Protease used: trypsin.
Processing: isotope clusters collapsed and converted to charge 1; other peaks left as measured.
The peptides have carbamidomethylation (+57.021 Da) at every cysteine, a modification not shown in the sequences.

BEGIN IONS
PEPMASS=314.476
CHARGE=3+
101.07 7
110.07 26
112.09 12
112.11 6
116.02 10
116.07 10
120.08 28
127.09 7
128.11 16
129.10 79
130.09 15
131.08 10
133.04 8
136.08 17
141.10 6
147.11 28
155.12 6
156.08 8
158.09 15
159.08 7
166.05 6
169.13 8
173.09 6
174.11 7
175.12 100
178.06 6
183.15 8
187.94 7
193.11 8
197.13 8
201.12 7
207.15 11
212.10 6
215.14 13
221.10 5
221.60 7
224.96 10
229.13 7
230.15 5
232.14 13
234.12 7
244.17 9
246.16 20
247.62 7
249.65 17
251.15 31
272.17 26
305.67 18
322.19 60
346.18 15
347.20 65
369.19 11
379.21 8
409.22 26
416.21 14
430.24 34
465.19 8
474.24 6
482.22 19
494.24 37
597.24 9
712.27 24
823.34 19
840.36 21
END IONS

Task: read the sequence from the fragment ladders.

Precursor at m/z 314.476 and 3+, hence neutral mass 940.406 Da.

y ladder from the C-terminus, baseline water + proton = 19.018:
y1 175.12: +156.10 = R
y2 322.19: +147.07 = F
y3 482.22: +160.03 = C(+57.02)
y4 597.24: +115.02 = D
y5 712.27: +115.03 = D
y6 840.36: +128.09 = K
Difference between MH+ and the last y ion: 101.05 = T

This spectrum was matched to TKDDCFR, which has a computed mass of 940.407 Da.

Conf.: 99%
Peak identities: 112.09 [R-17 immonium]; 120.08 [F immonium]; 133.04 [C(cam) immonium]; 158.09 [y1-17]; 173.09 [b3^2]; 175.12 [y1]; 221.60 [b4-18^2]; 230.15 [b2]; 322.19 [y2]; 465.19 [y3-17]; 482.22 [y3]; 597.24 [y4]; 712.27 [y5]; 823.34 [y6-17]; 840.36 [y6]